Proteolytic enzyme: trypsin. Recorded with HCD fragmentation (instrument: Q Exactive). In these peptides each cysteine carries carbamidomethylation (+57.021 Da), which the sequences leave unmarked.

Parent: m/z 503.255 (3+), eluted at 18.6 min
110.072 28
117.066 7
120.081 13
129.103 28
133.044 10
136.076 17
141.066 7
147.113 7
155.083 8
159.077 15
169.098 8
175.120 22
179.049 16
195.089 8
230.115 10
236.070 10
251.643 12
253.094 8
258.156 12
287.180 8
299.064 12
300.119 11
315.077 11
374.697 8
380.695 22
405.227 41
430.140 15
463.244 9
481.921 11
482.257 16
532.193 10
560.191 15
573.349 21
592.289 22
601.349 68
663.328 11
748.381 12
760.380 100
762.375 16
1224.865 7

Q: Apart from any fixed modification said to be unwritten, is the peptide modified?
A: Yes, it is modified: oxidation on M6.

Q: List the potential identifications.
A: TRFPVM(ox)PAECKR
How sure: very strong
Alternatives: n/a

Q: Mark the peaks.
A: [(175.120, "y1"), (463.244, "y3"), (592.289, "y4"), (663.328, "y5"), (760.380, "y6"), (380.695, "y6++"), (258.156, "b2"), (405.227, "b3"), (251.643, "b4++"), (601.349, "b5"), (748.381, "b6"), (374.697, "b6++"), (573.349, "a5"), (481.921, "prec-CH4SO+++"), (169.098, "PA internal"), (120.081, "immonium F"), (133.044, "immonium C(cam)"), (482.257, "prec-CH4SO+++ isotope")]